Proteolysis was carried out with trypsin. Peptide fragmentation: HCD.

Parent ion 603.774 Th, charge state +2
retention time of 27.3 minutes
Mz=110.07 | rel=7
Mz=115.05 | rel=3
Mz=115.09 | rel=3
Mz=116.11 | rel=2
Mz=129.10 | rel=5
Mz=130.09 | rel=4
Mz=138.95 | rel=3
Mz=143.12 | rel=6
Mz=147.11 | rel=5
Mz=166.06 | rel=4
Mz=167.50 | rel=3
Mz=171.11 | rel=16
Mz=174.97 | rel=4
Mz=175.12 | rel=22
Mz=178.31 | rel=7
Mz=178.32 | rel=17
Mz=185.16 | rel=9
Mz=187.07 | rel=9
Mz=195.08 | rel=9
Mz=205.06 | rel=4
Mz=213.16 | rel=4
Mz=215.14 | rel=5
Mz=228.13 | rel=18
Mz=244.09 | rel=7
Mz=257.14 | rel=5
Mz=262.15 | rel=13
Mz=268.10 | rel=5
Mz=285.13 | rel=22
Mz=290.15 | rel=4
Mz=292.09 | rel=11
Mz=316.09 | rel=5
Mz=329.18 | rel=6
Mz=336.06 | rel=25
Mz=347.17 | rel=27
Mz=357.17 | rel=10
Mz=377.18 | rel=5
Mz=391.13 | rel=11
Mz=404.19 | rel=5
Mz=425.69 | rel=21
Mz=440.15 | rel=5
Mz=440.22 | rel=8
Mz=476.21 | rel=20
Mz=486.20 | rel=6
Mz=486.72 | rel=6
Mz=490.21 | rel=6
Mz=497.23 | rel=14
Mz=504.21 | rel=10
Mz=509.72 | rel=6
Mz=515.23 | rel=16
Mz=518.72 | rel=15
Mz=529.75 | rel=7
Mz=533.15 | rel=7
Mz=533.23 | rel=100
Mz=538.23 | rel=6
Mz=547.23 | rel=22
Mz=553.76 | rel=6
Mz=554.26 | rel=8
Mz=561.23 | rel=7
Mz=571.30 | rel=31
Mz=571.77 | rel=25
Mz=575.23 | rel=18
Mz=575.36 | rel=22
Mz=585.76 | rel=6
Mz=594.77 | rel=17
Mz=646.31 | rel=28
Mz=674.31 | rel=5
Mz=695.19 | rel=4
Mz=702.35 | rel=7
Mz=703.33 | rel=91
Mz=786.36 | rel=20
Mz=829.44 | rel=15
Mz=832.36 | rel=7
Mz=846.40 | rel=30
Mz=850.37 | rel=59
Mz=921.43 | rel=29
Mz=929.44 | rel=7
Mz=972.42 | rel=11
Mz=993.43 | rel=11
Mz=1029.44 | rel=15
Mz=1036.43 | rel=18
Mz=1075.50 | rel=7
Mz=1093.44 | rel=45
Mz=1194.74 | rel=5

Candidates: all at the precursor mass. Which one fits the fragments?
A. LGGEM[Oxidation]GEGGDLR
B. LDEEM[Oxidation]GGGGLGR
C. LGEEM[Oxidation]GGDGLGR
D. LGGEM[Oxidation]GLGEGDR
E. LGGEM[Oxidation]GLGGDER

D, LGGEM[Oxidation]GLGEGDR. The b and y ion matches total 15 for A, 3 for B, 6 for C, 20 for D and 18 for E.

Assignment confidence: 0.99
Peak annotations: 115.05 [int(GG)], 143.12 [a2], 171.11 [b2], 175.12 [y1], 187.07 [int(GE)], 205.06 [int(M[Oxidation]G)], 228.13 [b3], 244.09 [int(GGE)], 290.15 [y2], 329.18 [a4], 347.17 [y3], 357.17 [b4], 391.13 [int(GGEM[Oxidation])], 425.69 [y8 2+], 476.21 [y4], 486.20 [b5-H2O], 486.72 [y10-CH4SO 2+], 490.21 [y9 2+], 504.21 [b5], 509.72 [y10-H2O 2+], 515.23 [y11-CH4SO 2+], 518.72 [y10 2+], 533.23 [y5], 538.23 [y11-H2O 2+], 547.23 [y11 2+], 561.23 [b6], 571.77 [prec-CH4SO 2+], 594.77 [prec-H2O 2+], 646.31 [y6], 674.31 [b7], 703.33 [y7], 832.36 [y8-H2O], 850.37 [y8], 1036.43 [y10], 1093.44 [y11]